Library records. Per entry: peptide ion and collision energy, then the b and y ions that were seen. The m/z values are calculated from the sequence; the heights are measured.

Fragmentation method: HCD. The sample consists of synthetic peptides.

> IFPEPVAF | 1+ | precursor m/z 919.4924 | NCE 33
166.086 2 y1
237.123 11 y2
261.160 12 b2
336.192 3 y3
358.213 2 b3
433.245 100 y4
487.255 3 b4
562.287 3 y5
659.340 33 y6
683.376 2 b6
754.413 2 b7
806.408 8 y7

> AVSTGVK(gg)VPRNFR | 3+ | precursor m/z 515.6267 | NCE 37
171.113 15 b2
175.119 10 y1
258.145 2 b3
322.187 2 y2
345.196 3 y5 2+
394.730 3 y6 2+
436.230 3 y3
515.799 11 y7 2+
565.333 9 y8 2+
593.844 37 y9 2+
644.368 23 y10 2+
687.884 100 y11 2+
689.384 4 y5
737.418 2 y12 2+
788.453 1 y6
1030.590 1 y7

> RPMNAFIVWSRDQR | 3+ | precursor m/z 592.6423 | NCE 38
175.119 21 y1
285.644 2 b5 2+
303.178 100 y2
385.202 5 b3
418.204 2 y3
499.245 4 b4
530.288 1 y8 2+
570.282 17 b5
574.306 1 y4
639.341 2 y10 2+
661.338 2 y5
679.861 6 b11 2+
696.363 5 y11 2+
717.350 24 b6
737.375 56 b12 2+
761.883 3 y12 2+
801.404 4 b13 2+
810.409 21 y13 2+
847.417 4 y6
946.485 2 y7
1115.582 2 b9
1202.614 2 b10

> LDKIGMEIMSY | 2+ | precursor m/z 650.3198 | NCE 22
182.081 53 y1
229.118 10 b2
269.113 100 y2
357.213 7 b3
400.154 31 y3
450.747 7 b8 2+
470.297 17 b4
513.238 6 y4
516.267 10 b9 2+
527.319 6 b5
559.783 24 b10 2+
642.280 11 y5
658.359 17 b6
787.402 21 b7
830.342 9 y7
900.486 55 b8
943.426 9 y8
1031.526 74 b9
1071.521 14 y9
1118.558 37 b10
1186.548 8 y10

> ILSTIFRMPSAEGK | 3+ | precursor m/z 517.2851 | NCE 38
147.113 30 y1
204.134 100 y2
227.175 30 b2
314.207 2 b3
333.177 14 y3
404.214 11 y4
415.255 1 b4
438.224 2 y8 2+
491.246 6 y5
511.758 9 y9 2+
568.300 14 y10 2+
588.299 21 y6
618.824 12 y11 2+
662.340 52 y12 2+
718.882 11 y13 2+
875.440 9 y8
1022.509 21 y9
1135.593 10 y10
1236.641 4 y11
1323.673 3 y12